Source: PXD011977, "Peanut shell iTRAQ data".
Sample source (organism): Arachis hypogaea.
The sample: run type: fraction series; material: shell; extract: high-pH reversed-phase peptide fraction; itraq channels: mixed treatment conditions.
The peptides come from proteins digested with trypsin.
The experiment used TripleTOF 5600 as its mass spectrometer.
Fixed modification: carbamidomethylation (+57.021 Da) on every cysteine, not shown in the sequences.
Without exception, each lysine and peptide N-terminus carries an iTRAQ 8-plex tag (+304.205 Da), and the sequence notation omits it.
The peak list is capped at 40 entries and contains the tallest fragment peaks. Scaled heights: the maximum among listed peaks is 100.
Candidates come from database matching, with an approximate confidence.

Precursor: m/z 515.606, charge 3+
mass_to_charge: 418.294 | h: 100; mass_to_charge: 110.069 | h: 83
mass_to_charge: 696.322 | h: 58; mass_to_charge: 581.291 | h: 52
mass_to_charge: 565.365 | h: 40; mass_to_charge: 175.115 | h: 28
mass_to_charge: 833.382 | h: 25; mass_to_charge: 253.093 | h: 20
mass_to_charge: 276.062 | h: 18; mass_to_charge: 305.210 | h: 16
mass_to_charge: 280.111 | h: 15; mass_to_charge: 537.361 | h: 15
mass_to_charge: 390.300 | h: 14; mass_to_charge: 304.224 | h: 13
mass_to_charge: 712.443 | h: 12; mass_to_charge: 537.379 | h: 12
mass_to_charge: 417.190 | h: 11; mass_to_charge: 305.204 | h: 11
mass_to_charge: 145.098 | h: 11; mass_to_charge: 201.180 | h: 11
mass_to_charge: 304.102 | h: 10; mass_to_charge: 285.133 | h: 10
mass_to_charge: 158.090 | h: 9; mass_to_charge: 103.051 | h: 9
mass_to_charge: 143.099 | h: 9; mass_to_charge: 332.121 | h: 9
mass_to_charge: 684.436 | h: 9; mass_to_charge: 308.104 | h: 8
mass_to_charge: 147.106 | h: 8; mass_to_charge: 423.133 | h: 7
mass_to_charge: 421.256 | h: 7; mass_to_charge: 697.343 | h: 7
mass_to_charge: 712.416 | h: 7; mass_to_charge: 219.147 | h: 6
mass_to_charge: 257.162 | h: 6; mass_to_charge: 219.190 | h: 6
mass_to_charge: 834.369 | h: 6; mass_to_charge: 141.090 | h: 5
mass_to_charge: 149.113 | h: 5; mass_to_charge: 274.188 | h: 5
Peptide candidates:
1. LFFHDCFVR (prob. 99%)
Mods: only the fixed ones
Molecular formula: C66[13C]7H105N18[15N]O16S
Calculated mass: 1543.7913 Da
Explained intensity: 73%
Cleavages seen: 7 of 8
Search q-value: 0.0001
Measured neutral mass: 1543.796 Da
Annotated peaks:
274.19  y2
421.26  y3
581.29  y4
696.32  y5
833.38  y6
417.19  y6 2+
418.29  b1
565.37  b2
712.44  b3
158.09  y1-NH3
257.16  y2-NH3
390.30  a1
537.38  a2
684.44  a3
253.09  internal-HD
280.11  internal-CF-CO
285.13  internal-FH
308.10  internal-CF
423.13  internal-DCF
110.07  imm(H)
305.21  whole tag